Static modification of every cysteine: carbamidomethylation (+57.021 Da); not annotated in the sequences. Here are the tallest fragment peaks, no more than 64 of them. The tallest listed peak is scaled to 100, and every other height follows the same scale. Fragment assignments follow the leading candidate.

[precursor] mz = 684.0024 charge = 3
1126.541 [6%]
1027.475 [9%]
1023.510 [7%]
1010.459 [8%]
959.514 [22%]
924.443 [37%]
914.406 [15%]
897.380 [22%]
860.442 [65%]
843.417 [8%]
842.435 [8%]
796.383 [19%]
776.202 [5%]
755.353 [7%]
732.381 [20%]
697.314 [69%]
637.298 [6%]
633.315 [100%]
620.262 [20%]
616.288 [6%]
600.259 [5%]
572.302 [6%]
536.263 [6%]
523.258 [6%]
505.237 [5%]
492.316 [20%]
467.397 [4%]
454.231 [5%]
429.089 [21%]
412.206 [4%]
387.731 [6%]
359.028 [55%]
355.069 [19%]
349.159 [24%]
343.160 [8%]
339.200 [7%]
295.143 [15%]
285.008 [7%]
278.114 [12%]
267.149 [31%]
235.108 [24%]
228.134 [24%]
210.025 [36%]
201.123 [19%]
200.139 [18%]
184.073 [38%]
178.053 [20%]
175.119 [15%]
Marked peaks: 175.119 is y1 +R | 600.259 is y4 +M(+15.99)MF | 697.314 is y5 +P | 349.159 is y5^2 | 796.383 is y6 +V | 924.443 is y7 +Q | 1023.510 is y8 +V | 295.143 is b2 +FF | 523.258 is b4 +ID | 637.298 is b5 +N | 914.406 is b7 +YN | 1027.475 is b8 +I | 536.263 is y4-64 | 633.315 is y5-64 | 732.381 is y6-64 | 860.442 is y7-64 | 959.514 is y8-64 | 505.237 is b4-18 | 620.262 is b5-17 | 897.380 is b7-17 | 1010.459 is b8-17 | 267.149 is a2 | 343.160 is internal IDN
Suggested sequence: FFIDNYNIVQVPM(+15.99)MFR
Assignment confidence: tentative
Alternative assignments: FFIDNYNIVQVPMM(+15.99)FR (tentative)
The doubt is over which residue is modified.
Neutral mass: 2048.985 Da

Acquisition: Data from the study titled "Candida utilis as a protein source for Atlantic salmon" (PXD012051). The analysed material came from Salmo salar. Sample conditions: material: blood plasma. The proteins were cleaved with trypsin. The measurements were made on Q Exactive.